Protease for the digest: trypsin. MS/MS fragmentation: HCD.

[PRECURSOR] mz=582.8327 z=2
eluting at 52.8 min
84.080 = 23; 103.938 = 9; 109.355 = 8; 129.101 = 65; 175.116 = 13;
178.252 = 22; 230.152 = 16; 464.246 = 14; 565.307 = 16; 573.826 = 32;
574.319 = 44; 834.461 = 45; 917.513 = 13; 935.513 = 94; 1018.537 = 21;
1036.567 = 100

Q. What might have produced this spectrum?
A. KTTGSLITSTR (99%)

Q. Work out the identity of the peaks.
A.
m/z 175.12: y(1)
m/z 464.25: y(4)
m/z 834.46: y(8)
m/z 935.51: y(9)
m/z 1036.57: y(10)
m/z 230.15: b(2)
m/z 917.51: y(9)-H2O
m/z 1018.54: y(10)-H2O
m/z 573.83: parent-H2O^2
m/z 574.32: parent-NH3^2
m/z 84.08: imm(K-NH3)

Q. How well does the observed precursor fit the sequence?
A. The calculated m/z equals 582.8328; accordingly, the error equals -0.1 ppm.